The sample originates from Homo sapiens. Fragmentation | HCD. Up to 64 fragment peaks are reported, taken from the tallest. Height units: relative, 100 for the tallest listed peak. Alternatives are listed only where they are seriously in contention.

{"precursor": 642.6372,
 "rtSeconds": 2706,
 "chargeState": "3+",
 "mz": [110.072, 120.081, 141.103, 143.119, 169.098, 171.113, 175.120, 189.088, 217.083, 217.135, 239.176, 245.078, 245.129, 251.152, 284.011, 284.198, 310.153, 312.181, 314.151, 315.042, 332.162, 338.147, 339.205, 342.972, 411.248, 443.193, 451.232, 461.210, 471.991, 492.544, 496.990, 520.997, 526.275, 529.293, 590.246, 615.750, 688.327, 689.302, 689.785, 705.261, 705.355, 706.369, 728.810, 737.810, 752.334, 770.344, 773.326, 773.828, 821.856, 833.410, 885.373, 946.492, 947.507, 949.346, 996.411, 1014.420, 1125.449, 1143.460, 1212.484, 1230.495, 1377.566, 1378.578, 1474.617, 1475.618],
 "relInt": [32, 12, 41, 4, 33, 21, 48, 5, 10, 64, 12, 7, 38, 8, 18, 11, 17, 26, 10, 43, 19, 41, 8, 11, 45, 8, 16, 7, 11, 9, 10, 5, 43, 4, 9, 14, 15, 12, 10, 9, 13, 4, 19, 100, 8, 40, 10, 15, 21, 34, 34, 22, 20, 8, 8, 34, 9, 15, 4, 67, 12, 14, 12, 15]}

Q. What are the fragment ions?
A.
175.120 y1
312.181 y2
411.248 y3
526.275 y4
770.344 y6
885.373 y7
443.193 y7^2
1014.420 y8
1143.460 y9
1230.495 y10
615.750 y10^2
1377.566 y11
1474.617 y12
737.810 y12^2
773.326 y13^2
821.856 y14^2
171.113 b2
284.198 b3
752.334 y6-18
996.411 y8-18
1125.449 y9-18
1212.484 y10-18
728.810 y12-18^2
143.119 a2
141.103 internal PA-28
169.098 internal PA
189.088 internal SE-28
217.083 internal SE
217.135 internal PF-28
245.078 internal ED
245.129 internal PF
314.151 internal PFS-18
332.162 internal PFS
339.205 internal GLPA
590.246 internal PFSEE
110.072 imm H
120.081 imm F
773.828 y13^2 13C
1378.578 y11 13C
1475.618 y12 13C

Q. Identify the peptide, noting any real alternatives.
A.
1. LGLPAPFSEEDEDDVHR, 99%

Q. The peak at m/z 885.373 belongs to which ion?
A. That peak, m/z 885.373, is y7: the last 7 residues (DEDDVHR), charge 1+.

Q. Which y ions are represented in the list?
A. y1, y2, y3, y4, y6, y7, y8, y9, y10, y11, y12, y13 and y14.

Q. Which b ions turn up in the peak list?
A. b2 and b3.